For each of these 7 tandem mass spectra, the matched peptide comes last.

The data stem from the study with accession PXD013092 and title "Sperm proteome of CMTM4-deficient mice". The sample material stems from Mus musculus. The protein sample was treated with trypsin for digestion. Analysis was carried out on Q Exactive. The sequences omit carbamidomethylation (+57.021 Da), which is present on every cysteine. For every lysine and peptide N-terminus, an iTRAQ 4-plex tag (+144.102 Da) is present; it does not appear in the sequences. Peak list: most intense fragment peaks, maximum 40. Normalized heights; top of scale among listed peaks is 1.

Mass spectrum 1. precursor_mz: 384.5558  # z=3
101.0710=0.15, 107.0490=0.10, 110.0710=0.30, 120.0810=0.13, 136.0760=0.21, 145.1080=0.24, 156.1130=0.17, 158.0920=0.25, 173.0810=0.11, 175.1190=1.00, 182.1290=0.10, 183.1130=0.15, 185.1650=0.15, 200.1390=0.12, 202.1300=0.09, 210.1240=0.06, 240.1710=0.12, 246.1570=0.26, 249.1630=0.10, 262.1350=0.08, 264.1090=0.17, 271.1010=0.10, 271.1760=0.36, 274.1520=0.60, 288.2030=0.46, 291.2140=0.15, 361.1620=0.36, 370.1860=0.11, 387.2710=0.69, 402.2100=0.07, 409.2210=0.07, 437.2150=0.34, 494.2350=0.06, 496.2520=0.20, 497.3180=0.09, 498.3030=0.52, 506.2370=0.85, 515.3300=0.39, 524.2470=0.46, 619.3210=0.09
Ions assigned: 175.12 y1 +R, 288.20 y2 +L, 387.27 y3 +V, 515.33 y4 +Q, 274.15 b1 +E, 437.22 b2 +Y, 524.25 b3 +S, 158.09 y1-NH3, 271.18 y2-NH3, 497.32 y4-H2O, 498.30 y4-NH3, 506.24 b3-H2O, 619.32 b4-H2O, 246.16 a1, 409.22 a2, 496.25 a3, 101.07 imm Q, 136.08 imm Y, 145.11 tag ion
Match: EYSLQVLR 0.99
Share of listed intensity explained: 72%
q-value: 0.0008
Measured neutral mass: 1150.646 Da

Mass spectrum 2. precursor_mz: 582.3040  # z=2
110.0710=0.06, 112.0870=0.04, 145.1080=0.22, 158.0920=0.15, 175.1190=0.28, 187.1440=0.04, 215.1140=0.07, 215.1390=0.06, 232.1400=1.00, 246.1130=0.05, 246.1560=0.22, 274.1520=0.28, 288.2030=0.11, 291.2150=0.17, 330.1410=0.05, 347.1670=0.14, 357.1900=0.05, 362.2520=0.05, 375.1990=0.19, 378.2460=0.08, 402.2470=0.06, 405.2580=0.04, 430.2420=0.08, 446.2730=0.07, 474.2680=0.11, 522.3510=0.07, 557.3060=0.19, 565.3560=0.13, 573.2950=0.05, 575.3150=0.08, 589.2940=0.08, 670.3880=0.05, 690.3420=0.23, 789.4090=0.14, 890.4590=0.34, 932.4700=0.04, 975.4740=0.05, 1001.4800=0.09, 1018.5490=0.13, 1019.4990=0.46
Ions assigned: 175.12 y1 +R, 232.14 y2 +G, 347.17 y3 +D, 589.29 y5 +LE, 690.34 y6 +T, 789.41 y7 +V, 890.46 y8 +T, 274.15 b1 +E, 375.20 b2 +T, 474.27 b3 +V, 575.32 b4 +T, 932.47 b7 +LED, 158.09 y1-NH3, 215.11 y2-NH3, 330.14 y3-NH3, 357.19 b2-H2O, 557.31 b4-H2O, 670.39 b5-H2O, 246.16 a1, 446.27 a3, 573.30 parent-H2O 2+, 187.14 TL-CO internal, 215.14 TL internal, 112.09 imm R-NH3, 145.11 tag ion
Match: ETVTLEDGR 0.99
Share of listed intensity explained: 72%
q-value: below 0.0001
Measured neutral mass: 1162.593 Da

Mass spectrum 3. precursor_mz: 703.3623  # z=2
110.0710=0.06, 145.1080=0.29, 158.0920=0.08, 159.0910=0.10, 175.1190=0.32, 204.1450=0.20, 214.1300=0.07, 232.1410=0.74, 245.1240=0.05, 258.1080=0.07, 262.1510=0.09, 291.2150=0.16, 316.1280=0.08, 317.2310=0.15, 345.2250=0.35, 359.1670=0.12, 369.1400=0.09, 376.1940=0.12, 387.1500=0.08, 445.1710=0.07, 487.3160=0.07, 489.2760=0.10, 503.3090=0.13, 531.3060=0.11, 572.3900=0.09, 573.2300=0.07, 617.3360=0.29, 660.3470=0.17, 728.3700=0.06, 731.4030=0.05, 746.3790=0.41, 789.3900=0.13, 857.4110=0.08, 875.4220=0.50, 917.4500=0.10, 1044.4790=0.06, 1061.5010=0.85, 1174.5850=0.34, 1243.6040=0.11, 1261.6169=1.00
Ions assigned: 175.12 y1 +R, 262.15 y2 +S, 376.19 y3 +N, 489.28 y4 +I, 617.34 y5 +Q, 746.38 y6 +E, 875.42 y7 +E, 1061.50 y8 +W, 1174.59 y9 +I, 232.14 b1 +S, 345.23 b2 +I, 531.31 b3 +W, 660.35 b4 +E, 789.39 b5 +E, 917.45 b6 +Q, 158.09 y1-NH3, 245.12 y2-NH3, 359.17 y3-NH3, 728.37 y6-H2O, 857.41 y7-H2O, 1044.48 y8-NH3, 204.15 a1, 317.23 a2, 503.31 a3, 258.11 EQ internal, 316.13 WE internal, 369.14 EEQ-H2O internal, 387.15 EEQ internal, 445.17 WEE internal, 573.23 WEEQ internal, 159.09 imm W, 145.11 tag ion
Match: SIWEEQINSR 0.99
Share of listed intensity explained: 80%
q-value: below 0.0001
Measured neutral mass: 1404.710 Da

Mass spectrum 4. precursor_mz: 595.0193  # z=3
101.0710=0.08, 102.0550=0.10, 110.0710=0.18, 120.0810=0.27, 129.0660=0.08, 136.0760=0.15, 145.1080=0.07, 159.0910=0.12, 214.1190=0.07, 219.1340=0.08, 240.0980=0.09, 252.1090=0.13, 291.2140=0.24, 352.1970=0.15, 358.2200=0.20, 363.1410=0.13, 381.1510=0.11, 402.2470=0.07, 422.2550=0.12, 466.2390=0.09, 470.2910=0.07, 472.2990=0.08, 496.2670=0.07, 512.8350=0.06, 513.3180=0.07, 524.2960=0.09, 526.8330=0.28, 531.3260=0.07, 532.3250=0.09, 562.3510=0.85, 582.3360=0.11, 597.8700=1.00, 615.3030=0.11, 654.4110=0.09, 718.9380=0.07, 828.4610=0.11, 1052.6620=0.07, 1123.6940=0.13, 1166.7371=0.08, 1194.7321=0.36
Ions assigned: 219.13 y2 +LS, 470.29 b7 2+, 1052.66 b8 +L, 526.83 b8 2+, 1123.69 b9 +A, 562.35 b9 2+, 1194.73 b10 +A, 597.87 b10 2+, 654.41 b11 2+ +I, 718.94 b12 2+ +E, 1166.74 a10, 101.07 imm Q, 102.06 imm E, 145.11 tag ion
Match: SVLRPELLAAIEQLS 0.99
Share of listed intensity explained: 52%
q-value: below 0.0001
Measured neutral mass: 1782.036 Da

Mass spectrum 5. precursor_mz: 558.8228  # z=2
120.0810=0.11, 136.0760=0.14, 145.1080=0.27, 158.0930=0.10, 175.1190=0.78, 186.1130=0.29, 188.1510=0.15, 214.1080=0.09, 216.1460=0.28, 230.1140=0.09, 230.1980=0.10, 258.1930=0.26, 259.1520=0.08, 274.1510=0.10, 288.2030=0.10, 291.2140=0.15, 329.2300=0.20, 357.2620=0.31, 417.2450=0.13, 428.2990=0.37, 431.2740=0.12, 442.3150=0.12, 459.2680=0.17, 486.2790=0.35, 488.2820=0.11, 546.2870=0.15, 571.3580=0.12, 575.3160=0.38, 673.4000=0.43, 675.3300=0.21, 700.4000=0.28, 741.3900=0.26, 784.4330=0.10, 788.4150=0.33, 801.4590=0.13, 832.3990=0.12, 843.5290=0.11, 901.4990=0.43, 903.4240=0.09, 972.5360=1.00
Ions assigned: 175.12 y1 +R, 417.25 y3 +IE, 546.29 y4 +E, 675.33 y5 +E, 788.42 y6 +L, 901.50 y7 +L, 216.15 b1 +A, 329.23 b2 +L, 442.32 b3 +L, 571.36 b4 +E, 700.40 b5 +E, 158.09 y1-NH3, 188.15 a1, 145.11 tag ion
Match: ALLEEIER 0.98
Share of listed intensity explained: 39%
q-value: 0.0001
Measured neutral mass: 1115.631 Da

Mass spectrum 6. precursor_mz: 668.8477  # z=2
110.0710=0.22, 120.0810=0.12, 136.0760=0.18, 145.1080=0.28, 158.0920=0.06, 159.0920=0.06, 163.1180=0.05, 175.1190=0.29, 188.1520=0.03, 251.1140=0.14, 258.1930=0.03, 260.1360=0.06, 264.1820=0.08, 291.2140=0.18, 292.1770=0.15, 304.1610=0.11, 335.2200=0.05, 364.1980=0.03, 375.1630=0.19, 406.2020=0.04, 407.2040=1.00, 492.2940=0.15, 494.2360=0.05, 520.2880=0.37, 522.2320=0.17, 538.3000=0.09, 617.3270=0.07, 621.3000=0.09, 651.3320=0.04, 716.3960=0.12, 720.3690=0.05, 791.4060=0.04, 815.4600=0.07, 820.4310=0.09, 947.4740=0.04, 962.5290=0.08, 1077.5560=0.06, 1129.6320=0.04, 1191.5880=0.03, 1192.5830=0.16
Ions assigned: 175.12 y1 +R, 304.16 y2 +E, 617.33 y5 +ALE, 716.40 y6 +V, 815.46 y7 +V, 962.53 y8 +F, 1077.56 y9 +D, 260.14 b1 +D, 375.16 b2 +D, 522.23 b3 +F, 621.30 b4 +V, 720.37 b5 +V, 791.41 b6 +A, 158.09 y1-NH3, 494.24 a3, 120.08 imm F, 145.11 tag ion
Match: DDFVVALEER 0.99
Share of listed intensity explained: 37%
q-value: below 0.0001
Measured neutral mass: 1335.681 Da

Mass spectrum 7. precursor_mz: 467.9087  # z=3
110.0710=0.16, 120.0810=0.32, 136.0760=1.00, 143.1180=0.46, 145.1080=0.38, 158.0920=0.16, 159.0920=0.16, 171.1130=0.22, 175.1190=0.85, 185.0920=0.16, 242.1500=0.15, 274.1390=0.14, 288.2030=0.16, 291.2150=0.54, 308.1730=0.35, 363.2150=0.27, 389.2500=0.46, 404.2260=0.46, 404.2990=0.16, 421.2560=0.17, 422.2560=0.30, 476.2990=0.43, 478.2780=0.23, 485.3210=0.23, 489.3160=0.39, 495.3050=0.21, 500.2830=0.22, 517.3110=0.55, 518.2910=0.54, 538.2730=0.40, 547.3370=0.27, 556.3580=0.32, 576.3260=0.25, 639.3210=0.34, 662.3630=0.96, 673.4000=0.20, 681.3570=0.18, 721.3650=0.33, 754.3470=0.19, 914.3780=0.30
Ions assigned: 175.12 y1 +R, 288.20 y2 +L, 389.25 y3 +T, 518.29 y4 +E, 681.36 y5 +Y, 308.17 b1 +Y, 421.26 b2 +L, 478.28 b3 +G, 721.37 b5 +QD, 158.09 y1-NH3, 500.28 y4-H2O, 136.08 imm Y, 145.11 tag ion
Match: YLGQDYETLR 0.99
Share of listed intensity explained: 37%
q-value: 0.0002
Measured neutral mass: 1400.704 Da